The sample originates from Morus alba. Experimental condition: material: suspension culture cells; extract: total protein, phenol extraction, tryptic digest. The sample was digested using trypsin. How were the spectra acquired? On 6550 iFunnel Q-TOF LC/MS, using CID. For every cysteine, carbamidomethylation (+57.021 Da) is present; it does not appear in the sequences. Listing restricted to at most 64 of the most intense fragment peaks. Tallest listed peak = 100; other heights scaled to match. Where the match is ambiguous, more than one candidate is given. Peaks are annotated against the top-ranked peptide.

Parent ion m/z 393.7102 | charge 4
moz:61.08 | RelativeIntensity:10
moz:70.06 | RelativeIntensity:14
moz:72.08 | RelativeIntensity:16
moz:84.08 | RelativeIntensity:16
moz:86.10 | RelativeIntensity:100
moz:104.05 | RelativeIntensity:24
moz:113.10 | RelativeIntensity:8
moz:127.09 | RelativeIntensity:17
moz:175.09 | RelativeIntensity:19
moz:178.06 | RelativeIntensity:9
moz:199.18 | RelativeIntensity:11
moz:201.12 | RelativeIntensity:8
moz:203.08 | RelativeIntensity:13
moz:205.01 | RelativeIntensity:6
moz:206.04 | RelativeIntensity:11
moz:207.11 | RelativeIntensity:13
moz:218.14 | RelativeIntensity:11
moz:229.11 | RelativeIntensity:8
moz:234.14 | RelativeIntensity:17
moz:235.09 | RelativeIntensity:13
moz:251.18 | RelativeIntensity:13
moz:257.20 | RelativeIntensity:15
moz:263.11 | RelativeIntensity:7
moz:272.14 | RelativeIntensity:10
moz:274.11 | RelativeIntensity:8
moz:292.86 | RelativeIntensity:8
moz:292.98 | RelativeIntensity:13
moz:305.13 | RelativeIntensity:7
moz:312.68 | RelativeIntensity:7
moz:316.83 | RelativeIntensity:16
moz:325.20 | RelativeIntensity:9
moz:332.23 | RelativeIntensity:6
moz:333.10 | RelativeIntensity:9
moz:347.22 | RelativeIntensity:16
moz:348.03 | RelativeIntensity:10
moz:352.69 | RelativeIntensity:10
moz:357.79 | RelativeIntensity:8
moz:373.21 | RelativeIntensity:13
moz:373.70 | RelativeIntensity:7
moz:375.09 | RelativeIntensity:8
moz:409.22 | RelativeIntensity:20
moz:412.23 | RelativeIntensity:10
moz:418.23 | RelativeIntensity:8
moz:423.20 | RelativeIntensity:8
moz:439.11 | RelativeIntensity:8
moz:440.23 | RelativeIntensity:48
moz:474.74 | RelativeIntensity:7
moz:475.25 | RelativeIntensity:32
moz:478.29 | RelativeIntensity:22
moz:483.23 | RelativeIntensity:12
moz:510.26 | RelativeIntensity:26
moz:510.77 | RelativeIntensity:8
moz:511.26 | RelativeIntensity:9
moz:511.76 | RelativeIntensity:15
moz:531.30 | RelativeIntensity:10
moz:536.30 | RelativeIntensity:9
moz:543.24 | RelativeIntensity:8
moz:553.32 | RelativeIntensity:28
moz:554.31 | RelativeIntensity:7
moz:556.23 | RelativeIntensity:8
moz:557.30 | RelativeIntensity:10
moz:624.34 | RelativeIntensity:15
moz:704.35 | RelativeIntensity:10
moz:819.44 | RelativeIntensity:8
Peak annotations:
imm(P) 70.06
imm(K-NH3) 84.08
imm(L/I) 86.10
imm(M) 104.05
y2-H2O 257.20
b2 272.14
b6 2+ 312.68
RPA internal 325.20
y6 2+ 352.69
y7 2+ 409.22
a4 412.23
b4-NH3 423.20
b4 440.23
y8 2+ 474.74
y9 2+ 510.26
b5 553.32
b6 624.34
y6 704.35
Matches:
1) DRPALAMLNDAEKK | 90%
Chemical formula: C66H114N20O22S | Mass error: -1.3 ppm | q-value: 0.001 | Measured neutral mass: 1570.812 Da